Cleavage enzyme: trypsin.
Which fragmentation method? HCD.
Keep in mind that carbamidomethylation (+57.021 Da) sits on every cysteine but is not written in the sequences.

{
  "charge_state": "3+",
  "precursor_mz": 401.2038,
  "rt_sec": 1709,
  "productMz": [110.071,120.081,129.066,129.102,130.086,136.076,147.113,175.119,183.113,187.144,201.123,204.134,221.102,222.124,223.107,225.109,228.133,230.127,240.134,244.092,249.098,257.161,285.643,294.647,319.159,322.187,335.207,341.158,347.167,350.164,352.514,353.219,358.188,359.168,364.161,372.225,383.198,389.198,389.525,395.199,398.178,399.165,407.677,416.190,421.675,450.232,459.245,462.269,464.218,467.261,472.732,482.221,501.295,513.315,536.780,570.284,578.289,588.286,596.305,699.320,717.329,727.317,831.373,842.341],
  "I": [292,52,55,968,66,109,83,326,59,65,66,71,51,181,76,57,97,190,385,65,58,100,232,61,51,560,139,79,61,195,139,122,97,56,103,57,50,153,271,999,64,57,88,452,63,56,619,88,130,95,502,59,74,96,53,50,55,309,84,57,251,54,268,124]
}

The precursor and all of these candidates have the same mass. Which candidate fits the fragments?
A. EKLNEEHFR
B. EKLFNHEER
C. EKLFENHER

Which one? A, EKLNEEHFR.

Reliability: secure, 99%
Assigned peaks:
- 110.071: H immonium
- 120.081: F immonium
- 175.119: y1
- 228.133: int LN
- 230.127: y3++
- 240.134: b2-H2O
- 244.092: int NE
- 285.643: y4-H2O++
- 294.647: y4++
- 322.187: y2
- 350.164: y5-H2O++
- 353.219: b3-H2O
- 358.188: y8+++
- 359.168: y5++
- 395.199: prec-H2O+++
- 407.677: y6-NH3++
- 416.190: y6++
- 459.245: y3
- 464.218: y7-NH3++
- 467.261: b4-H2O
- 472.732: y7++
- 536.780: y8++
- 588.286: y4
- 596.305: b5-H2O
- 699.320: y5-H2O
- 717.329: y5
- 831.373: y6